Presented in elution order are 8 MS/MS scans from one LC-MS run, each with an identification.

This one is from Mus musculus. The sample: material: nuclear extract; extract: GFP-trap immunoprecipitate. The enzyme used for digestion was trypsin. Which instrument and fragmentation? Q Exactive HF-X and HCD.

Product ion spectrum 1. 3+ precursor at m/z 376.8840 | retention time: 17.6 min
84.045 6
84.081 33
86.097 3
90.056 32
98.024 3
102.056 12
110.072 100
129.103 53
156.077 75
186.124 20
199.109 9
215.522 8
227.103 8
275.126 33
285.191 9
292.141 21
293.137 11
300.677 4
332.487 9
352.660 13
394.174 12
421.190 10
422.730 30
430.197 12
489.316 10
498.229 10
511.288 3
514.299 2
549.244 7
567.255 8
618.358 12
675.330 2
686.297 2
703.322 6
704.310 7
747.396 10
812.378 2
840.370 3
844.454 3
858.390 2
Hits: {"GKVPEESVRK": 0.99}
Modified residues: none
Monoisotopic mass: 1127.6299 Da
Matched intensity: 33%
Ions assigned: y4 = 489.32 | y5 +E = 618.36 | y6 +E = 747.40 | y7 +P = 844.45 | y7^2 = 422.73 | b2 +GK = 186.12 | b3 +V = 285.19 | b5 +PE = 511.29 | y1-18 = 129.10 | y5-18^2 = 300.68 | immonium E-18 = 84.05 | immonium K-17 = 84.08 | immonium E = 102.06

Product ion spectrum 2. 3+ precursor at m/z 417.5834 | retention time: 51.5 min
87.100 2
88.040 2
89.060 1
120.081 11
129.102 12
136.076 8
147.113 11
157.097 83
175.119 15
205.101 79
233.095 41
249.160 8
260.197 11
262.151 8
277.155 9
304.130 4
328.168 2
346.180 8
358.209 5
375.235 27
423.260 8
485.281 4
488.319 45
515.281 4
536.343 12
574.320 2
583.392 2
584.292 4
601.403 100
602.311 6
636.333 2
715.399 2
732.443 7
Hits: {"KLGTDSILYLK": 0.90}
Modified residues: none
Monoisotopic mass: 1249.7282 Da
Matched intensity: 14%
Ions assigned: y1 +K = 147.11 | y2 +L = 260.20 | y3 +Y = 423.26 | y4 +L = 536.34 | b5 = 515.28 | b6 +S = 602.31 | b7 +I = 715.40 | y1-18 = 129.10 | a6 = 574.32 | immonium D = 88.04 | immonium Y = 136.08

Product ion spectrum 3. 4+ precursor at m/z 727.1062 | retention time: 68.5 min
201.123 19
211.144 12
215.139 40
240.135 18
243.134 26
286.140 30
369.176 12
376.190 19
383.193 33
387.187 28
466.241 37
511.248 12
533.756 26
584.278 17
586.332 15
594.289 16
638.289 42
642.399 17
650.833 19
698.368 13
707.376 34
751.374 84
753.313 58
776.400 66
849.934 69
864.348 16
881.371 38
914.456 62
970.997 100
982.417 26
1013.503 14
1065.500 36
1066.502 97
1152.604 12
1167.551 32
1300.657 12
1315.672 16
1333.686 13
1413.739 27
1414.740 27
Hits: {"EKEVIMRADDLLPLGDQTQDGDFGSR": 0.90}
Modified residues: none
Monoisotopic mass: 2904.3924 Da
Matched intensity: 39%
Ions assigned: y4 = 466.24 | y6 +GD = 638.29 | y7 +D = 753.31 | y8 +Q = 881.37 | y9 +T = 982.42 | b3 +EKE = 387.19 | b10^2 = 594.29 | b11 +L = 1300.66 | b11^2 = 650.83 | b12 +L = 1413.74 | b12^2 = 707.38 | y8-17 = 864.35 | b2-18 = 240.14 | b3-18 = 369.18 | b12-18^2 = 698.37 | internal LGD = 286.14 | internal PLGD = 383.19 | internal PLGDQ = 511.25 | b12+i = 1414.74

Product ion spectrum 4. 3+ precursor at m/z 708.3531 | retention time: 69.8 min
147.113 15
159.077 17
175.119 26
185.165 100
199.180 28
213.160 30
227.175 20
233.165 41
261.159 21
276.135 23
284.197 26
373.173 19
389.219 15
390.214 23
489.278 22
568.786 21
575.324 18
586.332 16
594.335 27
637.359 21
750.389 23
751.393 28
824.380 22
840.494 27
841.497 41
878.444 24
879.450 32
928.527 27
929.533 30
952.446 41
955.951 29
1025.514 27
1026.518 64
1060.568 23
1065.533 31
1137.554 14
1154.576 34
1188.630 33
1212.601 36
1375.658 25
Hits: {"LVSAVDYYFIQDDGSRFK": 0.90}
Modified residues: none
Monoisotopic mass: 2122.0371 Da
Matched intensity: 31%
Ions assigned: y1 +K = 147.11 | y5 = 594.34 | y8 +QDD = 952.45 | y9 +I = 1065.53 | y10 +F = 1212.60 | y11 +Y = 1375.66 | y16^2 = 955.95 | b2 +LV = 213.16 | a2 = 185.17 | internal SAVD = 373.17
Another precursor seems to contribute: IFQFQNFVNTR (2+), giving y1 = 175.12 | b2 = 261.16 | b3 = 389.22 | y4 = 489.28 | y6 = 750.39 | y7 = 878.44 | y8 = 1025.51

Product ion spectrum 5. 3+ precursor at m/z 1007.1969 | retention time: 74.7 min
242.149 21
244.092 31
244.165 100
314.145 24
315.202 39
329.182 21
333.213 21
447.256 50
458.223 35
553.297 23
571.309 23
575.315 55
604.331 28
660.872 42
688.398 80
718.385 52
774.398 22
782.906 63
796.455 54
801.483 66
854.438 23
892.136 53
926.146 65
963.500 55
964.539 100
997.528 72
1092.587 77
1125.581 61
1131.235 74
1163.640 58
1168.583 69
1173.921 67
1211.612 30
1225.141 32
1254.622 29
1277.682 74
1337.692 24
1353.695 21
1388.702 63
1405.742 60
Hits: {"SLQELLSAHSLSSWGAEVKAEPGEVVAPK": 0.90}
Modified residues: none
Monoisotopic mass: 3018.5662 Da
Matched intensity: 26%
Ions assigned: y2 +PK = 244.17 | y3 +A = 315.20 | y8 = 796.46 | y23^2 = 1168.58 | y24^2 +L = 1225.14 | b3 +SLQ = 329.18 | b4 +E = 458.22 | b5 +L = 571.31 | b13 = 1353.70 | b27^2 = 1388.70 | y26-17^2 = 1337.69 | b5-18 = 553.30

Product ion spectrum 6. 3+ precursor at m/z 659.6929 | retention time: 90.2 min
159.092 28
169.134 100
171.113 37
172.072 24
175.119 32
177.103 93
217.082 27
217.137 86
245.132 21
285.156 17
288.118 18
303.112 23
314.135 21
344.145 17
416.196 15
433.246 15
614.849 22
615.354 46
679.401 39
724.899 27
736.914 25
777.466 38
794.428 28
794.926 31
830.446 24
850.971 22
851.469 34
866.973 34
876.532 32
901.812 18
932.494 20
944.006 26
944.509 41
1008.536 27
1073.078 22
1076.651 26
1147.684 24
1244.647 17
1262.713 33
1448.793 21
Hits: {"IMGNIWDASLVVERVFK": 0.99}
Modified residues: none
Monoisotopic mass: 1976.0554 Da
Matched intensity: 36%
Ions assigned: y6 = 777.47 | y7 +V = 876.53 | y9 +SL = 1076.65 | y10 +A = 1147.68 | y11 +D = 1262.71 | y12 +W = 1448.79 | y12^2 = 724.90 | y15^2 +GNI = 866.97 | y16^2 +M = 932.49 | b2 +IM = 245.13 | b4 +GN = 416.20 | a2 = 217.14 | internal GNI = 285.16 | internal MGN = 303.11 | immonium W = 159.09

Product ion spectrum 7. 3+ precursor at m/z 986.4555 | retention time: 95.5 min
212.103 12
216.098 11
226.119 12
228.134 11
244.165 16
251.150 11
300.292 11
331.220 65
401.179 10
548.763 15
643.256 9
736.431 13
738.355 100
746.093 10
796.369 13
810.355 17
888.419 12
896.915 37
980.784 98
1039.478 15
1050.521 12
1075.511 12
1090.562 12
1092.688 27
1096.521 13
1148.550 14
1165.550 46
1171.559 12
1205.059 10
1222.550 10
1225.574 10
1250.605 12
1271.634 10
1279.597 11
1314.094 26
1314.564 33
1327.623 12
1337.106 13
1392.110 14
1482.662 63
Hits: {"ERDLFFELDAMDHLESFIAECDRR": 0.90}
Modified residues: none
Monoisotopic mass: 2956.3484 Da
Matched intensity: 67%
Ions assigned: y2 +RR = 331.22 | y9 = 1096.52 | y9^2 = 548.76 | y10 +E = 1225.57 | y12^2 +HL = 738.36 | y15^2 +AMD = 896.92 | y20^2 = 1222.55 | b3 +ERD = 401.18 | b8 = 1050.52 | b9 +D = 1165.55 | b12 +AMD = 1482.66 | b13^2 +H = 810.36 | b20^2 = 1205.06 | b22^2 +CD = 1314.09 | b23^2 +R = 1392.11 | y22-18^2 = 1327.62 | b17-18^2 = 1039.48 | parent-17^3 = 980.78 | internal HL = 251.15

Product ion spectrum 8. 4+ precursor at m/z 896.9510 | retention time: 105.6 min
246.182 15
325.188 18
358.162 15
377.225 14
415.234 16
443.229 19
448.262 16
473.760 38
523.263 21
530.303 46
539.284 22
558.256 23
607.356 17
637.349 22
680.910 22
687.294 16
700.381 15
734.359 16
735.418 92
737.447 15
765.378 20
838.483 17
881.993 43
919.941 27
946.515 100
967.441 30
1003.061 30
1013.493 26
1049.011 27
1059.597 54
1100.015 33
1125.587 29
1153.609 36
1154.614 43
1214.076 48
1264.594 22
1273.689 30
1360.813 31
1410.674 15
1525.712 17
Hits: {"IVSGHLQPNLVDLCASVAELDDKSISDMWAMVK": 0.90}
Modified residues: none
Monoisotopic mass: 3583.7725 Da
Matched intensity: 60%
Ions assigned: y2 +VK = 246.18 | y3 +M = 377.23 | y4 +A = 448.26 | y6 +MW = 765.38 | y8 +SD = 967.44 | y12 = 1410.67 | y13 +D = 1525.71 | y16^2 +AEL = 919.94 | y20^2 = 1100.02 | y22^2 +DL = 1214.08 | b6 = 607.36 | b7 +Q = 735.42 | b9 +PN = 946.52 | b9^2 = 473.76 | b10 +L = 1059.60 | b10^2 = 530.30 | b12 +VD = 1273.69 | b12^2 = 637.35 | internal PNL = 325.19 | internal ELD = 358.16 | internal PNLVD = 539.28